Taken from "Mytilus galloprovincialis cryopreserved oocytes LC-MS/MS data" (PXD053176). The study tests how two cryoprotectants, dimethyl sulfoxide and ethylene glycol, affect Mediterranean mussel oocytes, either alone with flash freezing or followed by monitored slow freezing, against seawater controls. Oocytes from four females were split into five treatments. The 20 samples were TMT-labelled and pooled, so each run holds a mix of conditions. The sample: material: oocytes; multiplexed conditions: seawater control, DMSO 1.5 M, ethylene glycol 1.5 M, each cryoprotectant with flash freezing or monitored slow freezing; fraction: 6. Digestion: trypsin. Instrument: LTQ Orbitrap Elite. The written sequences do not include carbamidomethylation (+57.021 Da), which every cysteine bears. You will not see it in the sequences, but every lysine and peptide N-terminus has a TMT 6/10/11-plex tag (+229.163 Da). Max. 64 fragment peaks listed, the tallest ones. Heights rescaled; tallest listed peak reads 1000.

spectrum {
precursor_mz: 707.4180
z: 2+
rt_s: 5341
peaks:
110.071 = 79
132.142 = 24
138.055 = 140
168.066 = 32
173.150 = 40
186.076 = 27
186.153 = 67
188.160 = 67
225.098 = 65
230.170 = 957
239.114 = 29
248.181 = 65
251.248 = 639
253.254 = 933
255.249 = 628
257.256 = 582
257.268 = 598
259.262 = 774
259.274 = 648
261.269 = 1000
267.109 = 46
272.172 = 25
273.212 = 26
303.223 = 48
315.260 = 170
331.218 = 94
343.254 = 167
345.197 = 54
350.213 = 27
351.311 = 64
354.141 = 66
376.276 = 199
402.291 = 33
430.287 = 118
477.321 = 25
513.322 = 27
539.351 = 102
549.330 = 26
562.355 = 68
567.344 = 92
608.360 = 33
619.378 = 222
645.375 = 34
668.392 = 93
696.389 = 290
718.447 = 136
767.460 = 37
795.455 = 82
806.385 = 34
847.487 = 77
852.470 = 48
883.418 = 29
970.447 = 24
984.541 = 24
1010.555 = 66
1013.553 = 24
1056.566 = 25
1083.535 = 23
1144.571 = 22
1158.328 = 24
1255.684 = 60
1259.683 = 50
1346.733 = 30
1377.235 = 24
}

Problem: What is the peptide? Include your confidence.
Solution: LSHEVGWK
Confidence: firm, 99%
Competing matches: none

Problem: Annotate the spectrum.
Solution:
immonium H: 110.071
whole tag: 230.170
a1: 315.260
b1: 343.254
y1: 376.276
a2: 402.291
b2: 430.287
a3: 539.351
b3-H2O: 549.330
y2: 562.355
b3: 567.344
y3: 619.378
a4: 668.392
b4: 696.389
y4: 718.447
a5: 767.460
b5: 795.455
y5: 847.487
b6: 852.470
y6: 984.541

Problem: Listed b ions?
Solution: b1, b2, b3, b4, b5 and b6.

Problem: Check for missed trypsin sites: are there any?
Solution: None were missed.

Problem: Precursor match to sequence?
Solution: We calculate m/z 707.4164, so the error is +2.3 ppm.